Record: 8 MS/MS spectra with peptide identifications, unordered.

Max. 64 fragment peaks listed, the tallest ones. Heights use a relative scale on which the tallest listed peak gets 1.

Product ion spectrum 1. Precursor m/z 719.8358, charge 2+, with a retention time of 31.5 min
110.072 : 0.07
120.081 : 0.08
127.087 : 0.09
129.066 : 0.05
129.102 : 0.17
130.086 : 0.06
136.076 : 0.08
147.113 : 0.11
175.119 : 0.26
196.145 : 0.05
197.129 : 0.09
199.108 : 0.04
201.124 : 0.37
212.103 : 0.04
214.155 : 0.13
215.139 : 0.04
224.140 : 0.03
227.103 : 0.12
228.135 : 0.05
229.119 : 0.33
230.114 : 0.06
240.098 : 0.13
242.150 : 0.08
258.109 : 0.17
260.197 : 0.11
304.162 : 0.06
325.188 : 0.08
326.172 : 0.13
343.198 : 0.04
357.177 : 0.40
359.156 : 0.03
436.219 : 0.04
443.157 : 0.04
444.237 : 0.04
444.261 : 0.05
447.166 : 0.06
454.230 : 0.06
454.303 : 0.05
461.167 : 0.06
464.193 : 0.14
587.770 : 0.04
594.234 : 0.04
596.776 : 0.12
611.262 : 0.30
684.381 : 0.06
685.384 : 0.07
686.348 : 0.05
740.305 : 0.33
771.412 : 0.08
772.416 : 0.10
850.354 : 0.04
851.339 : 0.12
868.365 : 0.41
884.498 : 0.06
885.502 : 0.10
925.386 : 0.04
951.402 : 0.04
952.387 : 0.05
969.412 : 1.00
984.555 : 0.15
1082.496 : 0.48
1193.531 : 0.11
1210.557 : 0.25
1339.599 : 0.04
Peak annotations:
175.119,y1
304.162,y2
464.193,y3
611.262,y4
740.305,y5
868.365,y6
969.412,y7
1082.496,y8
1210.557,y9
1339.599,y10
229.119,b2
357.177,b3
447.166,y3-NH3
594.234,y4-NH3
850.354,y6-H2O
851.339,y6-NH3
951.402,y7-H2O
952.387,y7-NH3
1193.531,y9-NH3
596.776,y9-H2O 2+
201.124,a2
197.129,internal LT-H2O
212.103,internal TQ-H2O
214.155,internal QL-CO
215.139,internal LT
230.114,internal TQ
240.098,internal EQ-H2O
242.150,internal QL
258.109,internal EQ
325.188,internal QLT-H2O
343.198,internal QLT
359.156,internal TQE
120.081,immonium F
Proposed sequence: VEQLTQEFC(cam)ER
Conf.: near certain
Also possible: none

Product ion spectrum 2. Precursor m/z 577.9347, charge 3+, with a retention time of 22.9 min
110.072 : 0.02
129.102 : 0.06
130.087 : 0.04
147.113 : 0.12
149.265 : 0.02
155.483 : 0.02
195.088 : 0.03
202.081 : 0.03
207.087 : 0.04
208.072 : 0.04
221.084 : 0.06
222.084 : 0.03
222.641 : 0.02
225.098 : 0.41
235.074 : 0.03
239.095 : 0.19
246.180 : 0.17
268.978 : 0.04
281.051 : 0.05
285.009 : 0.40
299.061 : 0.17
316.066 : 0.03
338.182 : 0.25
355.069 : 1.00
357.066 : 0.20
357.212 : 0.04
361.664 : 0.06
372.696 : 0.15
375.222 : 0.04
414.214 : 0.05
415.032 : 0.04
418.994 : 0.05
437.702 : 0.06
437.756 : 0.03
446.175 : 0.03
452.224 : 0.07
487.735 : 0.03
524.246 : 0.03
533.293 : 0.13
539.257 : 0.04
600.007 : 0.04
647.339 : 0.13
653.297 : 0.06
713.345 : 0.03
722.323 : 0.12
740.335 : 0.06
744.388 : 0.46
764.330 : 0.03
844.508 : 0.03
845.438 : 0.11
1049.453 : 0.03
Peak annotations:
147.113,y1
246.180,y2
375.222,y3
533.293,y5
647.339,y6
744.388,y7
372.696,y7 2+
845.438,y8
225.098,b2
338.182,b3
452.224,b4
539.257,b5
653.297,b6
740.335,b7
129.102,y1-H2O
130.087,y1-NH3
357.212,y3-H2O
414.214,y8-H2O 2+
487.735,y9-H2O 2+
207.087,b2-H2O
722.323,b7-H2O
361.664,b7-H2O 2+
202.081,internal NS
235.074,internal SM(ox)
110.072,immonium H
Proposed sequence: SHINSNSM(ox)TPNGTEVK
Conf.: near certain
Also possible: none

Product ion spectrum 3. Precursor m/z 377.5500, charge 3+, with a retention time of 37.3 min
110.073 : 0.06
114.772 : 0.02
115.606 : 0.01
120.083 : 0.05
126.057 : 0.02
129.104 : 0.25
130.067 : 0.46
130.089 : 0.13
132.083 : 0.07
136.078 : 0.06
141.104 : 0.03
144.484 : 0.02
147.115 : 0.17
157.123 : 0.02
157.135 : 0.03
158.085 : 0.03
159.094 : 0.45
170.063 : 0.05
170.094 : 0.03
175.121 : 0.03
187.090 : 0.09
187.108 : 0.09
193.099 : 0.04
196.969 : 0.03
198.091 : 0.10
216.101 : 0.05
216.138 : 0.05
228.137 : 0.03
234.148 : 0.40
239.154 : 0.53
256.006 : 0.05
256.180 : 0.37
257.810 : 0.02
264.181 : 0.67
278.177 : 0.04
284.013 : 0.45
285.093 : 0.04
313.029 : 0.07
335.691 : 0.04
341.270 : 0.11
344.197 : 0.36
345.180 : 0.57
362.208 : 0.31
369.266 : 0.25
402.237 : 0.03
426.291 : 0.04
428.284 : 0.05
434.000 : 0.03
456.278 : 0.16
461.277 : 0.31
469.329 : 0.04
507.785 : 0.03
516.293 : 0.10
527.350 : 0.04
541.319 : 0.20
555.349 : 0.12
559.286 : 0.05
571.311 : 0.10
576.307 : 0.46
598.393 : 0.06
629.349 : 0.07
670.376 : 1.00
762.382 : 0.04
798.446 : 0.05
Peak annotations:
147.115,y1
234.148,y2
362.208,y3
461.277,y4
576.307,y5
762.382,y6
516.293,y8 2+
256.180,b2
369.266,b3
555.349,b4
278.177,b4 2+
670.376,b5
335.691,b5 2+
129.104,y1-H2O
130.089,y1-NH3
216.138,y2-H2O
344.197,y3-H2O
345.180,y3-NH3
239.154,b2-NH3
341.270,a3
527.350,a4
198.091,internal QS-H2O
216.101,internal QS
228.137,internal VQ
456.278,internal RLW
571.311,internal RLWD
159.094,immonium W
Proposed sequence: VRLWDVQSK
Conf.: near certain
Also possible: none

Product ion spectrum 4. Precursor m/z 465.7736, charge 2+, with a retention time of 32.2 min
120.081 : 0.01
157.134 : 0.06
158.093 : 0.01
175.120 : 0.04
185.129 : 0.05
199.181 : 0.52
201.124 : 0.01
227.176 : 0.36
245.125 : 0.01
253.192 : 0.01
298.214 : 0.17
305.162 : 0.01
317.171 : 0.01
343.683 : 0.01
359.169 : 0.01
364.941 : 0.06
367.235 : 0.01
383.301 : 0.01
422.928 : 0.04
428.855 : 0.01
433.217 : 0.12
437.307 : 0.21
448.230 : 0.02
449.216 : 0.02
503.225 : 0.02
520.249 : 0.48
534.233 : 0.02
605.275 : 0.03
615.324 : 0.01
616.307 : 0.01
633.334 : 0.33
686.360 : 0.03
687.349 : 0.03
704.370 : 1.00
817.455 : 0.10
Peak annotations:
175.120,y1
433.217,y4
520.249,y5
633.334,y6
317.171,y6 2+
704.370,y7
817.455,y8
227.176,b2
298.214,b3
158.093,y1-NH3
245.125,y2-NH3
359.169,y3-NH3
503.225,y5-NH3
615.324,y6-H2O
616.307,y6-NH3
686.360,y7-H2O
687.349,y7-NH3
343.683,y7-H2O 2+
199.181,a2
157.134,internal LA-CO
185.129,internal LA
201.124,internal LS
Proposed sequence: LLALSGNSR
Conf.: near certain
Also possible: none

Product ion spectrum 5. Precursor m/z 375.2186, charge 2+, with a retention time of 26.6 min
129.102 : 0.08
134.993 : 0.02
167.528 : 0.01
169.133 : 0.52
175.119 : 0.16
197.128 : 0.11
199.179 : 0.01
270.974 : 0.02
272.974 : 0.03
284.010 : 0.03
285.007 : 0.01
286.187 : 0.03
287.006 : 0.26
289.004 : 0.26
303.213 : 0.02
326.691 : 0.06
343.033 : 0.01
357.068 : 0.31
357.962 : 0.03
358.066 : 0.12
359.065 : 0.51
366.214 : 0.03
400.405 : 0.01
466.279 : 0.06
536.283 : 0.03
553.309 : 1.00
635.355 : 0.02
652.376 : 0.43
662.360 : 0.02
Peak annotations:
175.119,y1
303.213,y2
466.279,y3
553.309,y4
652.376,y5
326.691,y5 2+
197.128,b2
286.187,y2-NH3
536.283,y4-NH3
635.355,y5-NH3
169.133,a2
366.214,parent-H2O 2+
Proposed sequence: PVSYKR
Conf.: near certain
Also possible: none

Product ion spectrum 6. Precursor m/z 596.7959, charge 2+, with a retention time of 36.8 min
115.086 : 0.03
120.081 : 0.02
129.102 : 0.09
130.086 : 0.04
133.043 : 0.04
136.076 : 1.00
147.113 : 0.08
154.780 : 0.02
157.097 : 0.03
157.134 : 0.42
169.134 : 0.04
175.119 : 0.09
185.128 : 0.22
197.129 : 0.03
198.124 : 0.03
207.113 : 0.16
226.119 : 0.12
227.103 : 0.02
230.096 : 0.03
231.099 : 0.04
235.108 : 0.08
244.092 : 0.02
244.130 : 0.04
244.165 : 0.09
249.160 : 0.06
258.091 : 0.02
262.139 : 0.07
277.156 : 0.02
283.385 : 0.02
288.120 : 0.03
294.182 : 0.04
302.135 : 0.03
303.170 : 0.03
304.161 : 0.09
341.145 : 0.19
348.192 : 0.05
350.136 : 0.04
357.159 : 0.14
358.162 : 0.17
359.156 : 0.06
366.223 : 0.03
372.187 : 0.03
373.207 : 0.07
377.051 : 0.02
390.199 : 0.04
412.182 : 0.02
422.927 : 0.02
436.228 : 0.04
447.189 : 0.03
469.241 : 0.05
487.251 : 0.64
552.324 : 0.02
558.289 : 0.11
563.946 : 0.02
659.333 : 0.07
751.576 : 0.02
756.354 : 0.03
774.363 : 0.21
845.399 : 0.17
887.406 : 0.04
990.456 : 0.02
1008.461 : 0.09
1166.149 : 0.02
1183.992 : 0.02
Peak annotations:
147.113,y1
262.139,y2
390.199,y3
487.251,y4
558.289,y5
659.333,y6
774.363,y7
845.399,y8
1008.461,y9
185.128,b2
348.192,b3
129.102,y1-H2O
130.086,y1-NH3
244.130,y2-H2O
372.187,y3-H2O
469.241,y4-H2O
756.354,y7-H2O
990.456,y9-H2O
157.134,a2
198.124,internal PQ-CO
207.113,internal YA-CO
226.119,internal PQ
235.108,internal YA
244.092,internal QD
249.160,internal LY-CO
277.156,internal LY
288.120,internal ADT
341.145,internal PQD
350.136,internal YAD
359.156,internal ADTA
412.182,internal APQD
136.076,immonium Y
Proposed sequence: ALYADTAPQDK
Conf.: near certain
Also possible: none

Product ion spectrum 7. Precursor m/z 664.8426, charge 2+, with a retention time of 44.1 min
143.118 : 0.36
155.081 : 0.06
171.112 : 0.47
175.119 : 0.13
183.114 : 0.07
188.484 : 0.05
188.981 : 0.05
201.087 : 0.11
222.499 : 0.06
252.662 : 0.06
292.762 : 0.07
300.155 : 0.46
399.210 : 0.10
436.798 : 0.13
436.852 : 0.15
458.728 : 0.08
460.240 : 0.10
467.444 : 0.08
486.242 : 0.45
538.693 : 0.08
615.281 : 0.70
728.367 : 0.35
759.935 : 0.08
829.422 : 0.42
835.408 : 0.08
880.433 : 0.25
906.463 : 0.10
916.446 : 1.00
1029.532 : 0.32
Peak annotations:
175.119,y1
399.210,y3
486.242,y4
615.281,y5
728.367,y6
829.422,y7
916.446,y8
458.728,y8 2+
1029.532,y9
171.112,b2
300.155,b3
143.118,a2
201.087,internal AE
Proposed sequence: VAELSTIESSHR
Conf.: near certain
Also possible: none

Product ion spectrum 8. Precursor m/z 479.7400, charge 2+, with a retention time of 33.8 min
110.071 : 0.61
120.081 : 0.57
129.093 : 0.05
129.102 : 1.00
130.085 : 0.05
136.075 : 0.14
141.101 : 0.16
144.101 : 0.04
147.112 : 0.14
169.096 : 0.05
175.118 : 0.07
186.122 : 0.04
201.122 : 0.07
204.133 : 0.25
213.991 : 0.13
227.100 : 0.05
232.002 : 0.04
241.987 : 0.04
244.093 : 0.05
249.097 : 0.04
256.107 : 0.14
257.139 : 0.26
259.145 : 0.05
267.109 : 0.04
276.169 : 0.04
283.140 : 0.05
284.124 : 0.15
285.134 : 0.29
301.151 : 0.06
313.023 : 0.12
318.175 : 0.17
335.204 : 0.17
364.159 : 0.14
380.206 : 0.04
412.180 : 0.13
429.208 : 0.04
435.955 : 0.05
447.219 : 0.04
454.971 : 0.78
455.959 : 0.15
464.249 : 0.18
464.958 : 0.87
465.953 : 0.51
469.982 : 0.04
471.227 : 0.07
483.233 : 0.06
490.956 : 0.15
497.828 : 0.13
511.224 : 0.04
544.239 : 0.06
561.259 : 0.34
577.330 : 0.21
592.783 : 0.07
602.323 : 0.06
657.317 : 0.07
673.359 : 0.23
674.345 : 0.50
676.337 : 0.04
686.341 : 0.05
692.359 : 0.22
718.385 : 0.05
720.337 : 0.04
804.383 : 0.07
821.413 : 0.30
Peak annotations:
147.112,y1
204.133,y2
318.175,y3
447.219,y4
561.259,y5
674.345,y6
821.413,y7
285.134,b2
129.102,y1-H2O
130.085,y1-NH3
186.122,y2-H2O
301.151,y3-NH3
429.208,y4-H2O
544.239,y5-NH3
657.317,y6-NH3
804.383,y7-NH3
380.206,b3-H2O
257.139,a2
471.227,parent-NH3 2+
110.071,immonium H
120.081,immonium F
Proposed sequence: HFLNENGK
Conf.: near certain
Also possible: none

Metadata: This one is from Homo sapiens. Precursor fragmentation: HCD.